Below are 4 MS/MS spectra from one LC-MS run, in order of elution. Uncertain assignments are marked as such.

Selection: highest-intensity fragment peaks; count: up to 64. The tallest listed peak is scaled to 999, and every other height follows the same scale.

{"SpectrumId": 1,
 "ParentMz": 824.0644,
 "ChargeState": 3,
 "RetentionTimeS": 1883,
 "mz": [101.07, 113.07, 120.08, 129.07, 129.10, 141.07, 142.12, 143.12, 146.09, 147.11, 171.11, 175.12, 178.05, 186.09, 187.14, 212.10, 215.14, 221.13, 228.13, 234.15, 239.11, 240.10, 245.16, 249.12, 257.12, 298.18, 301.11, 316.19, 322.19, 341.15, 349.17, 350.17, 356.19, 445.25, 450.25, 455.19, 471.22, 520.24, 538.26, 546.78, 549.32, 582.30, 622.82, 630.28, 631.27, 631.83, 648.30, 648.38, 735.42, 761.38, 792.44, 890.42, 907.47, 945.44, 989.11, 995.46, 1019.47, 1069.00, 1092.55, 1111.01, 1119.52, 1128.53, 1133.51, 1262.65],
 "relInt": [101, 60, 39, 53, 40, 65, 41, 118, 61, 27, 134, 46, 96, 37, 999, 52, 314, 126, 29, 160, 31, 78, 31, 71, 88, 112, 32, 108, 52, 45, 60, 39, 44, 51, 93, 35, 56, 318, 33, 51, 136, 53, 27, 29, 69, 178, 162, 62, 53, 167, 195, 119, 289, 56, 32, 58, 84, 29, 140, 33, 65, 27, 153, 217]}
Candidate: ADQ[+0.9840]RTITFTSSKNEELQGNDSK
Assignment confidence: likely
Also possible: ADQRTITFTSSKNEELQGNDSK as its M+1 isotope, unlikely; ADQRTITFTSSKN[+0.9840]EELQGNDSK, unlikely
Marked peaks for the leading candidate: 101.07 immonium Q, 120.08 immonium F, 129.10 y1-H2O, 147.11 y1, 234.15 y2, 298.18 int. TIT-H2O, 316.19 int. TIT, 349.17 y3, 350.17 int. TFT, 455.19 b4-NH3, 520.24 y5, 630.28 y6-H2O, 631.27 y6-NH3, 648.30 y6, 761.38 y7, 890.42 y8, 1019.47 y9, 1133.51 y10

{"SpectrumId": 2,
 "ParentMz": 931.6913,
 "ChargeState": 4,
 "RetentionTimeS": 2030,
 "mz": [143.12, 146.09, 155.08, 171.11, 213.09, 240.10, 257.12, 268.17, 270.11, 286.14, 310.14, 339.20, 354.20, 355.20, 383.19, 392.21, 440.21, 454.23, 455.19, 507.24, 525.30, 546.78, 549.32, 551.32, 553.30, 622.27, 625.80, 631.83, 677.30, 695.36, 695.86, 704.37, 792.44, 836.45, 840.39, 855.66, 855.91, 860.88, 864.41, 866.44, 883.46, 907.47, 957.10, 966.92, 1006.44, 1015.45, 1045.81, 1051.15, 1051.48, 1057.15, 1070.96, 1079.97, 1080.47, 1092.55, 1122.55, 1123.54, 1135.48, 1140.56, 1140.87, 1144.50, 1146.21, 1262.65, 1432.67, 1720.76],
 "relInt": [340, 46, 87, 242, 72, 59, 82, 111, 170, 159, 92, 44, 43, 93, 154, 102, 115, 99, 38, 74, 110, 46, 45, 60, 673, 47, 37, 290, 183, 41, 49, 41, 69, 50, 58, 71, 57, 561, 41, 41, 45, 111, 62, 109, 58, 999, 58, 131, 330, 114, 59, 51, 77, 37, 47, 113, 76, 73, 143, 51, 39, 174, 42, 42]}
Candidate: C[+57.0215]PSKAVDPGLPSVKQEPPDPEEDKEENKDDSASK as its M+1 isotope
Assignment confidence: probable
Also possible: C[+57.0215]PSKAVDPGLPSVKQ[+0.9840]EPPDPEEDKEENKDDSASK, unlikely
The 1 Da shift has two readings: isotope or deamidation.
Order taken from the database: C1-P11, S12-Q15, P18-D19, P20-D23, K24-E26, N27-K28, S31-K34
Marked peaks for the leading candidate: 268.17 int. PGL, 270.11 int. DPG, 286.14 int. AVD, 310.14 int. PPD, 355.20 int. GLPS, 383.19 int. AVDP, 392.21 y4, 507.24 y5, 551.32 int. PGLPSV, 622.27 y6, 625.80 y11^2, 677.30 y18^3, 860.88 y15^2, 864.41 y8, 966.92 y17^2, 1006.44 y18-H2O^2, 1015.45 y18^2, 1070.96 y19-H2O^2, 1079.97 y19^2, 1080.47 y19^2 isotope, 1122.55 b11, 1135.48 y20-NH3^2, 1720.76 y15

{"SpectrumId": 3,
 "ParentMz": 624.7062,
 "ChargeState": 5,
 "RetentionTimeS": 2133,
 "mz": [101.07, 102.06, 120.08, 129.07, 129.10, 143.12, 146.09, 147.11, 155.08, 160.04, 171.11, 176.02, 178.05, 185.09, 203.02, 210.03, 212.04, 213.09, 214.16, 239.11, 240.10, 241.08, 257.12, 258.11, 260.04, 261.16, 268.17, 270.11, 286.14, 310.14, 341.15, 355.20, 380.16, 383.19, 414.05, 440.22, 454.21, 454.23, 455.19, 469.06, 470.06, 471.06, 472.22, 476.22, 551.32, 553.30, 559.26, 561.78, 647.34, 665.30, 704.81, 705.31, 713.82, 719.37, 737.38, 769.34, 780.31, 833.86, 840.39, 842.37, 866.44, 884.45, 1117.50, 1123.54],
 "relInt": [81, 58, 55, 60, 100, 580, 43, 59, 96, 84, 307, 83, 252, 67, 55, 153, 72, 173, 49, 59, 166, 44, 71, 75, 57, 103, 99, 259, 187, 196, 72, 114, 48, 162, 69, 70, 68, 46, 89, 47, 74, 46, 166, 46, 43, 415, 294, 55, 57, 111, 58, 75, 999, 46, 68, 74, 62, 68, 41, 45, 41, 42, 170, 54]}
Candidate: C[+57.0215]PSKAVDPGLPSVKQEPPDPEEDKEENK
Assignment confidence: probable
Order taken from the database: C1-P11, S12-K14, Q15-E16, P18-D19, P20-D23, K24-E26
Marked peaks: 101.07 immonium Q, 102.06 immonium E, 129.10 y1-H2O, 147.11 y1, 261.16 y2, 268.17 int. PGL, 270.11 int. DPG, 286.14 int. AVD, 310.14 int. PPD, 355.20 int. GLPS, 383.19 int. AVDP, 476.22 y12^3, 551.32 int. PGLPSV, 559.26 y9^2, 561.78 b11^2, 647.34 y5, 665.30 y11^2, 704.81 y12-H2O^2, 705.31 y12-NH3^2, 713.82 y12^2, 769.34 y13-H2O^2, 833.86 y14-NH3^2, 842.37 y14^2, 1117.50 y9

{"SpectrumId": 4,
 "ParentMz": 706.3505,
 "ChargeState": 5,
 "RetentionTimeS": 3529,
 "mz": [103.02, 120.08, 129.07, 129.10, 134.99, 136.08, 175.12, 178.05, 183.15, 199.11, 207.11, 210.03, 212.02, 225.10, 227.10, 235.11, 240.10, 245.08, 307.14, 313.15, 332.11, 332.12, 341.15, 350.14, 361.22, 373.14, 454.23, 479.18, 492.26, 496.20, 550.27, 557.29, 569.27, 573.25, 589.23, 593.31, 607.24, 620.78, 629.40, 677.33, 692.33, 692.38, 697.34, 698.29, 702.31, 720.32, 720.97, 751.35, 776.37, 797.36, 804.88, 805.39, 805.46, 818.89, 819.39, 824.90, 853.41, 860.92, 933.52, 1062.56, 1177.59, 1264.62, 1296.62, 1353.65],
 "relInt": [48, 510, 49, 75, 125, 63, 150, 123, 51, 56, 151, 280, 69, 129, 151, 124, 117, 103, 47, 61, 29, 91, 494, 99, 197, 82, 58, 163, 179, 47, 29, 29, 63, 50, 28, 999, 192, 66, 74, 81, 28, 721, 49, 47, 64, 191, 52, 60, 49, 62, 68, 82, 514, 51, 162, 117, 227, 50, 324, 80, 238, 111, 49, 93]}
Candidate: AAGAGGALHPHHAAGGLHFDDRFSDEQLVTMSVR
Assignment confidence: probable
Order taken from the database: A1-F23, S32-V33
Marked peaks: 120.08 immonium F, 129.07 int. AG, 175.12 y1, 207.11 int. FS-CO, 235.11 int. FS, 245.08 int. DE, 332.11 int. SDE, 332.12 int. FSD-H2O, 350.14 int. FSD, 361.22 y3, 373.14 int. DEQ, 479.18 int. FSDE, 492.26 y4, 593.31 y5, 692.38 y6, 697.34 y12-H2O^2, 805.46 y7, 933.52 y8, 1062.56 y9, 1177.59 y10, 1264.62 y11

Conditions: The sample analysed here came from Homo sapiens. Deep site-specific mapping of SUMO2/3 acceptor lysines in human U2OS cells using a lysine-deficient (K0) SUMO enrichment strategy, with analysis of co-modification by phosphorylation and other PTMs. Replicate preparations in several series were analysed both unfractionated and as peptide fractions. Conditions of this sample: strain: U2OS; material: cells; method: Q Exactive HF; fraction: F1. Fragmentation method: HCD.